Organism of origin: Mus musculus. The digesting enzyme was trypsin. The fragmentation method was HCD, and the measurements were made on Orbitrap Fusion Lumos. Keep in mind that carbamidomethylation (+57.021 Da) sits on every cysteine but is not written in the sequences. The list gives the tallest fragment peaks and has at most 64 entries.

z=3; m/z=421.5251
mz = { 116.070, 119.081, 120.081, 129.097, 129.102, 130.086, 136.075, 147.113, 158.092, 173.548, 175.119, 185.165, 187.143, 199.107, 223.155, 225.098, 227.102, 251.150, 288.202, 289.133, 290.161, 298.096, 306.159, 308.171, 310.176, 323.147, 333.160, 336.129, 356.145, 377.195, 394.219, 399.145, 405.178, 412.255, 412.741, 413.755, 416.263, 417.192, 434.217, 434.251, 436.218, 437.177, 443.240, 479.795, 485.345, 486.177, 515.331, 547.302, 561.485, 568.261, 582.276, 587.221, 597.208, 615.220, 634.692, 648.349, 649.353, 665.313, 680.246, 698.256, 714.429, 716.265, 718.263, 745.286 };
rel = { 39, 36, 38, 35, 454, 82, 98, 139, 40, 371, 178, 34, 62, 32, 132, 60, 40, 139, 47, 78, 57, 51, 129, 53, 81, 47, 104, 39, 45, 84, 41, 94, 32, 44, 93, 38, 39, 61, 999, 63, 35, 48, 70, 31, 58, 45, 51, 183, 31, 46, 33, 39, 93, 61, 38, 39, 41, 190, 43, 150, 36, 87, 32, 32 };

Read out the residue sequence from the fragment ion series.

The neutral mass of the precursor (m/z 421.5251, 3+) is 1261.553 Da.

y series from the C-terminal end, starting value H2O + H+ (19.018):
y1 175.119: +156.101 = R
y2 306.159: +131.040 = M
y3 377.195: +71.036 = A
y4 434.217: +57.022 = G
y5 547.302: +113.085 = L/I
y6 648.349: +101.047 = T
Subtract the last y ion from the whole peptide (MH+): 614.21 = a stretch of undetermined residues

Stepping through the b ions from the N-terminus, beginning from a proton (1.007):
b ion 399.145: +398.138 = a stretch of undetermined residues
b ion 486.177: +87.032 = S
b ion 615.220: +129.043 = E
b ion 716.265: +101.045 = T

That gives [398.138]SETLGAMR; these steps do not settle the rest. Each L may be isoleucine.

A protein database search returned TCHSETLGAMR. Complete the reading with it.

398.138: TC[+57.0215]H, 398.137 by calculation
Calculated mass 1261.554 Da; observed 1261.553 Da.

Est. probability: 0.99
Peaks accounted for: {"175.119": "y1", "306.159": "y2", "377.195": "y3", "434.217": "y4", "547.302": "y5", "648.349": "y6", "399.145": "b3", "486.177": "b4", "615.220": "b5", "716.265": "b6", "158.092": "y1-NH3", "289.133": "y2-NH3", "417.192": "y4-NH3", "597.208": "b5-H2O", "698.256": "b6-H2O", "587.221": "a5"}